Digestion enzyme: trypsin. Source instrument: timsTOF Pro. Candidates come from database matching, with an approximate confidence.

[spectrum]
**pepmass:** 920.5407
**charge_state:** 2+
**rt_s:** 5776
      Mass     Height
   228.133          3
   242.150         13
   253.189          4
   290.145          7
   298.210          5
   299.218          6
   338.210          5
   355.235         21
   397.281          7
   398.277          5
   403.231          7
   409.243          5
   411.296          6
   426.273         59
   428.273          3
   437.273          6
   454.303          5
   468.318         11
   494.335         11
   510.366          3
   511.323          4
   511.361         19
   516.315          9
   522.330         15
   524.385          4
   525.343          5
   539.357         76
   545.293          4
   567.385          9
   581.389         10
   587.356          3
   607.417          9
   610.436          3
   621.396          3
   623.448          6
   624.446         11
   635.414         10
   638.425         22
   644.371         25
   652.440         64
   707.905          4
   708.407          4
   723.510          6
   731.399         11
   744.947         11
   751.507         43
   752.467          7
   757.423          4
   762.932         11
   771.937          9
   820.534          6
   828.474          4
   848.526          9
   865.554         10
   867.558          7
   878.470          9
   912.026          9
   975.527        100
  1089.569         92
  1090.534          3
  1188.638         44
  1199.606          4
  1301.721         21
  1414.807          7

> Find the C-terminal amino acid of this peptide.
The residue is arginine (R).

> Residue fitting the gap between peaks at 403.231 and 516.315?
They sit 113.084 apart, and that matches leucine or isoleucine (L/I) (residue mass 113.084).

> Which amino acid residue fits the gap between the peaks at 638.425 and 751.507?
They sit 113.082 apart, and that matches leucine or isoleucine (L/I) (residue mass 113.084).

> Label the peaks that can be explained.
- y2 +DR, 290.15
- y3 +I, 403.23
- y4 +L, 516.32
- y5 +A, 587.36
- y6 +G, 644.37
- y7 +S, 731.40
- y8 +F, 878.47
- y9 +P, 975.53
- y10 +N, 1089.57
- y10++, 545.29
- y15++, 828.47
- b5, 525.34
- b6 +L, 638.43
- b7 +I, 751.51
- b8 +N, 865.55
- b6-NH3, 621.40
- b8-NH3, 848.53
- a7, 723.51
- parent-NH3++, 912.03
- internal-GAL, 242.15
- internal-QLL, 355.24
- internal-IVQL, 454.30
- internal-QLLI, 468.32

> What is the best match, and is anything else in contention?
{"AIVQLLINPFSGALIDR": "high, 95%"}

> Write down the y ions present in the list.
y2, y3, y4, y5, y6, y7, y8, y9, y10 and y15.

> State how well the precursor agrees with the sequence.
The calculated value is m/z 920.5382, and the resulting error is +2.7 ppm.

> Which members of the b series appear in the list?
b5, b6, b7 and b8.

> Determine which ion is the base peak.
Ion y9 is the peak at m/z 975.527: the last 9 residues (PFSGALIDR), charge 1+.